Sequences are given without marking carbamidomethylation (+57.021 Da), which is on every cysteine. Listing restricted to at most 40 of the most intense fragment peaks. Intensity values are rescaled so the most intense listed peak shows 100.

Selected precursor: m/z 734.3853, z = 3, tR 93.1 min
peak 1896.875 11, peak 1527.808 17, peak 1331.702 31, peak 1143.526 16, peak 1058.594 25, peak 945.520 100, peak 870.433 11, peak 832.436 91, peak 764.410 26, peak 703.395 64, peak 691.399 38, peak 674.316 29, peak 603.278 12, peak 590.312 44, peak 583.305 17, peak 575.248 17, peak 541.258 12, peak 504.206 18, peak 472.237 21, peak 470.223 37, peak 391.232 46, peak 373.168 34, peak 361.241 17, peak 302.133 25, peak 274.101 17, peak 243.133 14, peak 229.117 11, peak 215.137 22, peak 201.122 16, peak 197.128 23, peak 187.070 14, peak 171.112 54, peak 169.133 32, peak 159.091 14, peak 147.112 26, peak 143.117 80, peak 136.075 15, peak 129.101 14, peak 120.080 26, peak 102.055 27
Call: AVSDVMAPVSGEILEINDTLK - 99%
PTMs: none
Matched intensity: 81%
Cleavages seen: 13 of 20
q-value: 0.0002
Taxon: Marchantia polymorpha
Measured neutral mass: 2200.134 Da
Peaks accounted for: 102.055 imm. E, 129.101 y1-H2O, 143.117 a2, 147.112 y1, 169.133 internal PV-CO, 171.112 b2, 187.070 internal GE, 197.128 internal PV, 215.137 internal TL, 243.133 internal EI, 274.101 internal SGE, 302.133 internal VSD, 361.241 y3, 373.168 b4, 470.223 internal PVSGE, 472.237 b5, 583.305 internal PVSGEI, 590.312 y5, 603.278 b6, 674.316 b7, 703.395 y6, 764.410 y14++, 832.436 y7, 870.433 b9, 945.520 y8, 1058.594 y9, 1143.526 b12, 1331.702 y12, 1527.808 y14

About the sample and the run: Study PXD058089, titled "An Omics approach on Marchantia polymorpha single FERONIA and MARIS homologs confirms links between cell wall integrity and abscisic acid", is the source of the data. Sample source (organism): Marchantia polymorpha. Recorded for this sample: run type: fraction series; material: thallus with rhizoids; pooled conditions: Tak-1, Tak-2, Mpfer-1, Mpmri-1; extract: strong cation exchange fractionation; fraction: SCX fraction 5. The digestion used trypsin. Spectra were acquired by HCD fragmentation; the instrument was Q Exactive Plus.